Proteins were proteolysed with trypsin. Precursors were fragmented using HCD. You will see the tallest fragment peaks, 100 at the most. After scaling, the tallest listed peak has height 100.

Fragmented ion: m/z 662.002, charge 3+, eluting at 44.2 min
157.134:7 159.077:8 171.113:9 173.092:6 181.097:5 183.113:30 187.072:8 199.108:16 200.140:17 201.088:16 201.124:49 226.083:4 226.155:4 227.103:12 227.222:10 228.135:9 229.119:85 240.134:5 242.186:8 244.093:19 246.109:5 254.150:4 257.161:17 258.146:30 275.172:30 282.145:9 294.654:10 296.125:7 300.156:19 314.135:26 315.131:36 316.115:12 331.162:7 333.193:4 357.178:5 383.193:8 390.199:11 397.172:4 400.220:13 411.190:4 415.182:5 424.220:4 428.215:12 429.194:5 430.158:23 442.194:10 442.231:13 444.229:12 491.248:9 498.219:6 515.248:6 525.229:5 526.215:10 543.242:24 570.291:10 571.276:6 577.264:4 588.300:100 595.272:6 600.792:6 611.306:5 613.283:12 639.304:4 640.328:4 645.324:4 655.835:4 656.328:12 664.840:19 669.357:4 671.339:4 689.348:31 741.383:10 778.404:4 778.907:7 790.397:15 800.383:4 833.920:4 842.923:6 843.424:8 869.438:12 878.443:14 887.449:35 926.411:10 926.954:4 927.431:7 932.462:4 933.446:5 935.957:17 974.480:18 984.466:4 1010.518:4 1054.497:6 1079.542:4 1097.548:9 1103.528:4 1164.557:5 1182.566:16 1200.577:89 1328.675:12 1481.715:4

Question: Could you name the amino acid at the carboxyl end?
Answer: The residue is lysine (K).

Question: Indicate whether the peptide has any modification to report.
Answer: No, none.

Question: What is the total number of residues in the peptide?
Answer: A total of 18 residues.

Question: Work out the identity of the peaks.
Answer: y2 +QK at 275.172 | y3 +D at 390.199 | y4 +T at 491.248 | y5 +P at 588.300 | y5++ at 294.654 | y6 +T at 689.348 | y7 +T at 790.397 | y8 +P at 887.449 | y8++ at 444.229 | y9 +S at 974.480 | y10 +E at 1103.528 | y11 +P at 1200.577 | y11++ at 600.792 | y12 +K at 1328.675 | y12++ at 664.840 | y14++ +NI at 778.404 | y15++ +E at 842.923 | y16++ +A at 878.443 | y17++ +D at 935.957 | b2 +LD at 229.119 | b3 +A at 300.156 | b5 +EN at 543.242 | b6 +I at 656.328 | b9 +KPE at 1010.518 | b10 +S at 1097.548 | y2-H2O at 257.161 | y2-NH3 at 258.146 | y5-H2O at 570.291 | y5-NH3 at 571.276 | y6-H2O at 671.339 | y8-H2O at 869.438 | y11-H2O at 1182.566 | y12-H2O++ at 655.835 | y15-H2O++ at 833.920 | y17-H2O++ at 926.954 | b3-H2O at 282.145 | b4-H2O at 411.190 | b5-H2O at 525.229 | b5-NH3 at 526.215 | b6-NH3 at 639.304 | b10-H2O at 1079.542 | a2 at 201.124 | a5 at 515.248 | internal DA-CO at 159.077 | internal PT-CO at 171.113 | internal AE-CO at 173.092 | internal PT-H2O at 181.097 | internal DA at 187.072 | internal PT at 199.108 | internal NI-CO at 200.140 | internal AE at 201.088 | internal EN-H2O at 226.083 | internal KP at 226.155 | internal PE at 227.103 | internal NI at 228.135 | internal IK at 242.186 | internal EN at 244.093 | internal PES-H2O at 296.125 | internal PES at 314.135 | internal AEN at 315.131 | internal DAE at 316.115 | internal ENI at 357.178 | internal ESPT at 415.182 | internal AENI at 428.215 | internal DAEN at 430.158 | internal PTDQ at 442.194 | internal KPES at 442.231 | internal PESPTT at 613.283 | y14++ iso1 at 778.907 | y15++ iso1 at 843.424

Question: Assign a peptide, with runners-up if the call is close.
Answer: LDAENIKPESPTTPTDQK
Est. probability: 0.99

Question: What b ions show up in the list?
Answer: b2, b3, b5, b6, b9 and b10.

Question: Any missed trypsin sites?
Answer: Count: 0.